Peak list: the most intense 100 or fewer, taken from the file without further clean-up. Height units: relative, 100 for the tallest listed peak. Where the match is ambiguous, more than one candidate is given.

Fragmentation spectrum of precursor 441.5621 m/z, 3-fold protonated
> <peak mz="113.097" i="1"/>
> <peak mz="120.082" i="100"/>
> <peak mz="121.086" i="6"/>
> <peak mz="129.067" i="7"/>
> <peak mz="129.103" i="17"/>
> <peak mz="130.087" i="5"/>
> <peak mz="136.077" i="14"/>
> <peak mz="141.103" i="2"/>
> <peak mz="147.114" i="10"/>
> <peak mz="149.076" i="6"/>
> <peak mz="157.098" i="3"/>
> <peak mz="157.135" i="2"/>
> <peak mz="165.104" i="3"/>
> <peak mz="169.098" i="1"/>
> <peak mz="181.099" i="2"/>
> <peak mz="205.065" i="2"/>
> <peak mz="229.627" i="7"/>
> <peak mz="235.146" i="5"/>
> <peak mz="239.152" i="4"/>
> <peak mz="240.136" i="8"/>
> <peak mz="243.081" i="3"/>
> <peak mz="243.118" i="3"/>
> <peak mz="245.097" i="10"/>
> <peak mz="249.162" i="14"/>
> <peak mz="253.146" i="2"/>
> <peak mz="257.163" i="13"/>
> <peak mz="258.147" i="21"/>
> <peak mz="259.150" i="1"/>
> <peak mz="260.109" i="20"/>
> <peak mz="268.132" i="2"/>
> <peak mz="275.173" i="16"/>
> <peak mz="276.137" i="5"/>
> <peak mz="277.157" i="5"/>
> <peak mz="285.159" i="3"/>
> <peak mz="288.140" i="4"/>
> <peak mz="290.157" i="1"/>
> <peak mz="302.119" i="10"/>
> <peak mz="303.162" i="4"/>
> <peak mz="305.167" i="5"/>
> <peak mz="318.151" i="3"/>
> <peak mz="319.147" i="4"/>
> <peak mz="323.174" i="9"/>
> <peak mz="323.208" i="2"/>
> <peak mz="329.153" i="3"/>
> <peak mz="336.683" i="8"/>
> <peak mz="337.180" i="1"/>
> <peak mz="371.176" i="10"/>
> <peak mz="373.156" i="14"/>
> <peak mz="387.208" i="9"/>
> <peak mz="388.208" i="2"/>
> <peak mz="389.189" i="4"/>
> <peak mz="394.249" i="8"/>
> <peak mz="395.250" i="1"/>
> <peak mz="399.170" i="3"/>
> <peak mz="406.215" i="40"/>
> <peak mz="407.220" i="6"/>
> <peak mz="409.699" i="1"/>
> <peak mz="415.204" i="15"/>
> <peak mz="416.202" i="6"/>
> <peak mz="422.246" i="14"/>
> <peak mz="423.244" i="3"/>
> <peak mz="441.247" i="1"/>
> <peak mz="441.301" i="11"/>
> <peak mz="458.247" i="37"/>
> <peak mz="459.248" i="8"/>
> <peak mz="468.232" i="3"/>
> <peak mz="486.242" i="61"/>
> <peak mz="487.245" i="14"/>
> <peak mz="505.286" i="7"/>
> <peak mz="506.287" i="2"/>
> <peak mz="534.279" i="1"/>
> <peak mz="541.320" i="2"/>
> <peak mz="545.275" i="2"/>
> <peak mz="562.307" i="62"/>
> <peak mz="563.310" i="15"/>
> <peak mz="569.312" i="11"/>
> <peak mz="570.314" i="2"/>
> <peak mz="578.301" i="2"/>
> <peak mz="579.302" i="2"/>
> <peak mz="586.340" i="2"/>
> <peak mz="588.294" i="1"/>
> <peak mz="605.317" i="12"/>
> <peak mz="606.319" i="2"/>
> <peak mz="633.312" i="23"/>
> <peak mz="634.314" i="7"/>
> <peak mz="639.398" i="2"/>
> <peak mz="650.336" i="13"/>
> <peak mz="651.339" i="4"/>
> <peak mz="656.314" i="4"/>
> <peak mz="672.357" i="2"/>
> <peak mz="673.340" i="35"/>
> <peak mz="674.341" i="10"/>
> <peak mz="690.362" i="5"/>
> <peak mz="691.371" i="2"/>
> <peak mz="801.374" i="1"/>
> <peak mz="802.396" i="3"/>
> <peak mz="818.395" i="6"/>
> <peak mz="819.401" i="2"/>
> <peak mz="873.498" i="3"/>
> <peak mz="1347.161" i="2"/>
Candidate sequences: {"APM[Oxidation]GLFQGVMQK": "99%"}
Modifications: oxidation on M3 | Formula: C58H95N15O16S2 | Theoretical neutral mass: 1321.6523 Da | Error: +9.2 ppm | Share of listed intensity explained: 76% | Bonds covered: 9 of 11 | Source protein: Ankyrin repeat and SOCS box protein 2 (ASB2, Q96Q27) | Organism: Homo sapiens | Neutral mass: 1321.664 Da | Residues whose order the peaks leave open: A1-P2, M3-G4
Marked peaks: y1+ (147.11); y2+ (275.17); y3+ (406.22); y4+ (505.29); y4++ (253.15); y5+ (562.31); y6+ (690.36); b2+ (169.10); b4+ (373.16); b5+ (486.24); b6+ (633.31); b8+ (818.40); y1-H2O+ (129.10); y1-NH3+ (130.09); y2-H2O+ (257.16); y2-NH3+ (258.15); y3-NH3+ (389.19); y5-NH3+ (545.28); y6-NH3+ (673.34); b5-CH4SO+ (422.25); b5-H2O+ (468.23); b6-CH4SO+ (569.31); b8-NH3+ (801.37); a2+ (141.10); a3+ (288.14); a5+ (458.25); a6+ (605.32); internal GV (157.10); internal M[Oxidation]G (205.07); internal PM[Oxidation] (245.10); internal MQ (260.11); internal FQ (276.14); internal QGV (285.16); internal PM[Oxidation]G (302.12); internal M[Oxidation]GL (318.15); internal PM[Oxidation]GL (415.20); internal QGVM (416.20); F immonium (120.08); F immonium M+1 (121.09); y2-NH3+ M+1 (259.15); y3+ M+1 (407.22); a5+ M+1 (459.25); b5+ M+1 (487.25); y4+ M+1 (506.29); y5+ M+1 (563.31); b6-CH4SO+ M+1 (570.31); a6+ M+1 (606.32); b6+ M+1 (634.31); y6-NH3+ M+1 (674.34); y6+ M+1 (691.37); b8+ M+1 (819.40)

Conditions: Sample: Homo sapiens. Proteins were cut into peptides with trypsin. The fragmentation method was HCD.